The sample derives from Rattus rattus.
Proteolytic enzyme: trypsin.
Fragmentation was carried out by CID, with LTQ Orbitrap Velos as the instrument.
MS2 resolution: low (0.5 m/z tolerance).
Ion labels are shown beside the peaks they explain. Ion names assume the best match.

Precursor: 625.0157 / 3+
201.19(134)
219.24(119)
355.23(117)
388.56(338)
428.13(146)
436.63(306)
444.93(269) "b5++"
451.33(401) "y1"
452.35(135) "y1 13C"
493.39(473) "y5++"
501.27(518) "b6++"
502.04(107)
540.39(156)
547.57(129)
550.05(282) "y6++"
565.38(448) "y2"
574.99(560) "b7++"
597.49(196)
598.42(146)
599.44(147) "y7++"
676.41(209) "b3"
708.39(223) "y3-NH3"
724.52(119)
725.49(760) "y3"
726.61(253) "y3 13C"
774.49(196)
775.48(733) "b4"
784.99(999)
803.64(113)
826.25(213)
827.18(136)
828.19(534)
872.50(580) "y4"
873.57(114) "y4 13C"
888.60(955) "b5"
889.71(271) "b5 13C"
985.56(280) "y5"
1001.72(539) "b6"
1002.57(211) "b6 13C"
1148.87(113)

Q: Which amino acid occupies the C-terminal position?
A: Lysine [K].

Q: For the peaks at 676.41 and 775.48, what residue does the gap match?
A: The step is 99.07; valine (V) has residue mass 99.07 and matches it.

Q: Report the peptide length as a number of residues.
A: Residues: 10.

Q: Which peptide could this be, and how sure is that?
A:
1. [+304.2054]-ELEVLLM[+15.9949]C[+57.0215]NK[+304.2054]	99%